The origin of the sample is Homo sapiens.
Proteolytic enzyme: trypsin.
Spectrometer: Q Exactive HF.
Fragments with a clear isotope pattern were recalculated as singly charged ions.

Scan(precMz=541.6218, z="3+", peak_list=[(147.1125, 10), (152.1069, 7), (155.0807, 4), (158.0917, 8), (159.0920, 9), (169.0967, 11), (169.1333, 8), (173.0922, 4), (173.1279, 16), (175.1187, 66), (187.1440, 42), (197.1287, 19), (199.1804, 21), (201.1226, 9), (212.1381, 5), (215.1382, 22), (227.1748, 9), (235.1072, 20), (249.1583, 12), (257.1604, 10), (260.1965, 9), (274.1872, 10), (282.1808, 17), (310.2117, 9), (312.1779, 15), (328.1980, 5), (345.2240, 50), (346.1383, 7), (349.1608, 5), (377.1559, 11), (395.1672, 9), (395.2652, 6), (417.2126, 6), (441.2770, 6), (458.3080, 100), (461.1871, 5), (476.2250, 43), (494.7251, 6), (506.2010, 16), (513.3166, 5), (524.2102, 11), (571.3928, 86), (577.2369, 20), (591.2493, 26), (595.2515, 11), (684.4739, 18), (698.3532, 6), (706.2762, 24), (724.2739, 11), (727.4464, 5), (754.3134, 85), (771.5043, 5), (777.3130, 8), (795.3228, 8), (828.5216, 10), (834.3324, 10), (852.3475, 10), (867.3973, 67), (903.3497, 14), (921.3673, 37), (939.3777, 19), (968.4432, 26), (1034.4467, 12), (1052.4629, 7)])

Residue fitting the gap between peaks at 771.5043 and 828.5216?
With a residue mass of 57.0215, glycine (G) matches the gap of 57.0173.

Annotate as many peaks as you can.
ion	m/z
y4	458.3080
y5	571.3928
y1	175.1187
y3	345.2240
b10-H2O	921.3673
b7-H2O	706.2762
int(LL-CO)	199.1804
b6-H2O	577.2369
b10	939.3777
y6	684.4739
b5-H2O	506.2010
int(SL-CO)	173.1279
b11-H2O	1034.4467
b6	595.2515
b4-H2O	377.1559
b5	524.2102
y2-NH3	257.1604
y2	274.1872
y8	828.5216
b9	852.3475
b9-H2O	834.3324
int(LL)	227.1748
int(SL)	201.1226
b4	395.1672
b8	795.3228
y1-NH3	158.0917
b8-H2O	777.3130
b11	1052.4629
y4-NH3	441.2770
y3-NH3	328.1980
y7	771.5043
b10-H2O++	461.1871
a2	173.0922

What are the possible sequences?
EAGHEAEAGSLLLAVR [secure, 99%]

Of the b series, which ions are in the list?
b4, b5, b6, b8, b9, b10 and b11.